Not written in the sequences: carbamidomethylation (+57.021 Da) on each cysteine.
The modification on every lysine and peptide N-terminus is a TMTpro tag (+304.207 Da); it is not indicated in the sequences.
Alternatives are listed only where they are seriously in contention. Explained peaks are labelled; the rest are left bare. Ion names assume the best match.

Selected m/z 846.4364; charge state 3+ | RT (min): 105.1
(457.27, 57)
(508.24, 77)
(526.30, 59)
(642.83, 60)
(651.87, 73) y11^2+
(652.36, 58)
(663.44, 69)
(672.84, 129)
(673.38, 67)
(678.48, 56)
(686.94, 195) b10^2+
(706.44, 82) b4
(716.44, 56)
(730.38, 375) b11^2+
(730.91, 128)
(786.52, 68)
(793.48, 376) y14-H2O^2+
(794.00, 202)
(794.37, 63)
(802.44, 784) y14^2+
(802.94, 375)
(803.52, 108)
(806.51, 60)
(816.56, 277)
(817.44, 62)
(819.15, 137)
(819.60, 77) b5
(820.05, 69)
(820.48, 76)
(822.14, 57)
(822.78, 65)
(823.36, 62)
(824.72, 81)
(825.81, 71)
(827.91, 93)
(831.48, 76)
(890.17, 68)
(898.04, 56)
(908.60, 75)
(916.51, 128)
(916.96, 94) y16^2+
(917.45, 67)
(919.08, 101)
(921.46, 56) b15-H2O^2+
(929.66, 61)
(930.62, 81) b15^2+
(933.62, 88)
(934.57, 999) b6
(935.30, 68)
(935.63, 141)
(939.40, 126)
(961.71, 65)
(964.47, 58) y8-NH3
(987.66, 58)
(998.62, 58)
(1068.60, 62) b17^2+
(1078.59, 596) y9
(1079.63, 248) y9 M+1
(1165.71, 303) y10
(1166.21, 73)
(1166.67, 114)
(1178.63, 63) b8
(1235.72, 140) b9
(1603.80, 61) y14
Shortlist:
* SGWAIDPFGHSPTMAYLLNR, 0.90
Formula: C110[13C]7H174N28[15N]2O31S; Precursor mass error: +0.6 ppm; Bond coverage: 9 of 19; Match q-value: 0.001; Measured neutral mass: 2536.287 Da

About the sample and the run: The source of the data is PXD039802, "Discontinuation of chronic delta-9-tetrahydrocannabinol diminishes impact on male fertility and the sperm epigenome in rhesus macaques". organism=Macaca mulatta. Experimental condition: run type: fraction series; material: seminal fluid; mixed conditions: pre-THC, moderate THC, heavy THC and post-discontinuation samples plus pooled reference. The protein sample was treated with trypsin for digestion. The spectra were recorded on Orbitrap Fusion. MS2 resolution: low (0.5 m/z tolerance).